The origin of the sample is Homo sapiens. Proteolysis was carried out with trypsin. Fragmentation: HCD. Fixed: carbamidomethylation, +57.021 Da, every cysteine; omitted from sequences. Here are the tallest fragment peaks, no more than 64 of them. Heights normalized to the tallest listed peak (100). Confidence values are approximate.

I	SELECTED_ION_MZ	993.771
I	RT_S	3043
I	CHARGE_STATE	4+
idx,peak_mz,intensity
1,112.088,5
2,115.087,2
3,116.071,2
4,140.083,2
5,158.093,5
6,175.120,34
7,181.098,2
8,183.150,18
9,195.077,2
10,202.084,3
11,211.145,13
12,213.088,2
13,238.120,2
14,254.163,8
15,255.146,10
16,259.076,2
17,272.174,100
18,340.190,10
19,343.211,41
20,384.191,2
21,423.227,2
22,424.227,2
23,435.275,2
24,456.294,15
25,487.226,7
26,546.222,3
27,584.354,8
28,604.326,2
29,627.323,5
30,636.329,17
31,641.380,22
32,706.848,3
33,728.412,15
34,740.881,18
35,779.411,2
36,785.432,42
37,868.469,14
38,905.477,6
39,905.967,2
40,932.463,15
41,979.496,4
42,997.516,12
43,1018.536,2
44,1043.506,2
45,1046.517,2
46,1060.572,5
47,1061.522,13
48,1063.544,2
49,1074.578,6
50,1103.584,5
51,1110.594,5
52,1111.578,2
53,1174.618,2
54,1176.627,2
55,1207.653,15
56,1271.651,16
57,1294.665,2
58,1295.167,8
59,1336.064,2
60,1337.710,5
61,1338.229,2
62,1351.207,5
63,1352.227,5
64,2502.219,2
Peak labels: y1 +R (175.120); y2 +P (272.174); y3 +A (343.211); y4 +L (456.294); y5 +Q (584.354); y6 +G (641.380); y7 +S (728.412); y8 +G (785.432); y9 +M[Oxidation] (932.463); y10 +E (1061.522); y11 +L (1174.618); y12 +P (1271.651); y12^2+ (636.329); y31^3+ (1110.594); b2 +NS (202.084); b5 +SQE (546.222); b13^2+ (706.848); b16^2+ +IQR (905.477); b19^2+ +PQL (1074.578); b24^2+ (1294.665); b25^2+ +L (1351.207); y1-NH3 (158.093); y2-H2O (254.163); y2-NH3 (255.146); y9-CH4SO (868.469); y10-CH4SO (997.516); y10-H2O (1043.506); y12-CH4SO (1207.653); y12-CH4SO^2+ (604.326); y12-H2O^2+ (627.323); y14-H2O^2+ (740.881); int. LP-CO (183.150); int. LP (211.145); int. PLE (340.190); int. PTAN (384.191); int. PLEM[Oxidation] (487.226); Imm-R-NH3 (112.088)
Candidates:
1. NSSQEPRPTLSNTIQRPQLGPTANLPLEM[Oxidation]GSGQLAPR - 99%
PTMs: oxidation on M29; Chemical formula: C167H279N53O57S; Monoisotopic mass: 3971.0283 Da; Taxon: Homo sapiens; Measured neutral mass: 3971.055 Da; Order not fixed by the main ion series: N1-S2, S3-E5, R7-T13, I14-R16, P17-L19, G20-N24